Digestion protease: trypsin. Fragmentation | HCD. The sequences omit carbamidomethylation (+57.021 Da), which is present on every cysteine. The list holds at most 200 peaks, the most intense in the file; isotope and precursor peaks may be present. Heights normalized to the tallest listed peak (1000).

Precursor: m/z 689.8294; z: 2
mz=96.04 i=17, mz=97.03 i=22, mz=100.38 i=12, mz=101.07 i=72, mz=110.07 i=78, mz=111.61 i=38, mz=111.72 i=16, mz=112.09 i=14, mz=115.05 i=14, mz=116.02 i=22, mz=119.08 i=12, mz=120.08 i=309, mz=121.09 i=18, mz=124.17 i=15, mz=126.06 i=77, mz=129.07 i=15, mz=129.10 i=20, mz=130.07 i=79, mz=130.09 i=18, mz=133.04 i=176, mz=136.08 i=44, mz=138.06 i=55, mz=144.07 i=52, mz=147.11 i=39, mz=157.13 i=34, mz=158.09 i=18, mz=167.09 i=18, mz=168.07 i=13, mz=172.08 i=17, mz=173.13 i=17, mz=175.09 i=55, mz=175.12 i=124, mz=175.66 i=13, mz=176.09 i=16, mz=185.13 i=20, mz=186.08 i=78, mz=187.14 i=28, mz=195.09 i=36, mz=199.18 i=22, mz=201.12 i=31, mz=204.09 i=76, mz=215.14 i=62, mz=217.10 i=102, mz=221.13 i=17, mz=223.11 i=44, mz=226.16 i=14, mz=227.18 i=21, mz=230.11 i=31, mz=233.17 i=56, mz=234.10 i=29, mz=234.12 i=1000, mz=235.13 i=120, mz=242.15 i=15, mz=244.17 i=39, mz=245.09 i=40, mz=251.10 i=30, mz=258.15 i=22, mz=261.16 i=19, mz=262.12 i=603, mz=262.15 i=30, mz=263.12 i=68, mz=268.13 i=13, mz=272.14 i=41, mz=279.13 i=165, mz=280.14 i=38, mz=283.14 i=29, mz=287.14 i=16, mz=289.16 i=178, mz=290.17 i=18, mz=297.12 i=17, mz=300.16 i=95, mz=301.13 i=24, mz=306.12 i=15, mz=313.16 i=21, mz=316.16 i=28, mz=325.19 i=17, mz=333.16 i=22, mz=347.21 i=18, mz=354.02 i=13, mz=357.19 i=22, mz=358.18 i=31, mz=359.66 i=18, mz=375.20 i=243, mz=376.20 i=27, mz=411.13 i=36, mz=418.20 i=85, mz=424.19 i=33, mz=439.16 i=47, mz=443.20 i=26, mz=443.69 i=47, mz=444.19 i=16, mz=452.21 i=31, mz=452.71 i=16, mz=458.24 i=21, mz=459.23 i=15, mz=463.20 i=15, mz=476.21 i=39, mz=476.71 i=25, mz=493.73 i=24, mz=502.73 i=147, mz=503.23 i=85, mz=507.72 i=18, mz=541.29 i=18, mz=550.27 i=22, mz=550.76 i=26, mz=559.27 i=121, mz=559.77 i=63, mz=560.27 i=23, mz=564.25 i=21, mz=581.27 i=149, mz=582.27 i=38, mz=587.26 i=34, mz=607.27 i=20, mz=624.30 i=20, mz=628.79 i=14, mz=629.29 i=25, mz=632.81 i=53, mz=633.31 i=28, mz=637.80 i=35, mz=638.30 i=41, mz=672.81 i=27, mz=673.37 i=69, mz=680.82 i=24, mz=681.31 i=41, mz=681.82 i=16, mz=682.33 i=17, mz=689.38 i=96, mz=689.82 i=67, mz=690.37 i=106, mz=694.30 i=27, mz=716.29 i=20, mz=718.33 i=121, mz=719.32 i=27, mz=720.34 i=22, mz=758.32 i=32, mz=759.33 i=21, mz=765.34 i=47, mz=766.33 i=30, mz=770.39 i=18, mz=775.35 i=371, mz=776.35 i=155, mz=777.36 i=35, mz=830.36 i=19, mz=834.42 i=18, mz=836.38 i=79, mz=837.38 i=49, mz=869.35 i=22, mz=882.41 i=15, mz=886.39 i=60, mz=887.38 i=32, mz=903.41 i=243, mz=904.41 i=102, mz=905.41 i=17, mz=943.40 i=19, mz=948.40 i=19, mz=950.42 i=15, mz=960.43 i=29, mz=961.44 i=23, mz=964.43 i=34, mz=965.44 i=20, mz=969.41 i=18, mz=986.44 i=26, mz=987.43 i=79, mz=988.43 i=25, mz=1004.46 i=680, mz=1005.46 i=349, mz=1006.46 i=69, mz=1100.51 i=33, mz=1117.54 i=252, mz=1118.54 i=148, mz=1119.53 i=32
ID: NFITQGHYENR (secure)
Calculated mass: 1377.6426 Da
Precursor error: +1.2 ppm
Matched intensity: 69%
Bond coverage: 10 of 10
Precursor neutral mass: 1377.644 Da
Order not fixed by the main ion series: none
Fragment assignments:
  234.12 a2
  1004.46 y8
  262.12 b2
  775.35 y6
  1005.46 y8+i
  120.08 imm(F)
  1117.54 y9
  375.20 b3
  903.41 y7
  289.16 y2
  776.35 y6+i
  581.27 y4
  1118.54 y9+i
  502.73 y8^2
  175.12 y1
  559.27 y9^2
  718.33 y5
  235.13 a2+i
  904.41 y7+i
  503.23 y8^2+i
  418.20 y3
  987.43 y8-NH3
  110.07 imm(H)
  101.07 imm(Q)
  1006.46 y8+2i
  263.12 b2+i
  689.82 prec^2
  559.77 y9^2+i
  215.14 int IT
  886.39 y7-NH3
  233.17 int FI-CO
  632.81 y10^2
  443.69 y7-NH3^2
  136.08 imm(Y)
  272.14 y2-NH3
  681.31 prec-NH3^2
  245.09 b2-NH3
  582.27 y4+i
  195.09 int GH
  777.36 y6+2i
  1100.51 y9-NH3
  1119.53 y9+2i
  758.32 y6-NH3
  887.38 y7-NH3+i
  358.18 b3-NH3
  230.11 int TQ
  452.21 y7^2
  187.14 int IT-CO
  633.31 y10^2+i
  376.20 b3+i
  986.44 y8-H2O
  550.76 y9-NH3^2
  443.20 y7-H2O^2
  988.43 y8-NH3+i
  301.13 int HY
  493.73 y8-H2O^2
  560.27 y9^2+2i
  357.19 b3-H2O
  550.27 y9-H2O^2
  458.24 b4-H2O
  759.33 y6-NH3+i
  624.30 y10-NH3^2
  261.16 int FI
  121.09 imm(F)+i
  158.09 y1-NH3
  290.17 y2+i
  347.21 a3
  167.09 int GH-CO
  359.66 y5^2
  905.41 y7+2i
  287.14 int TQG
  452.71 y7^2+i
  444.19 y7-NH3^2+i
  112.09 imm(R-NH3)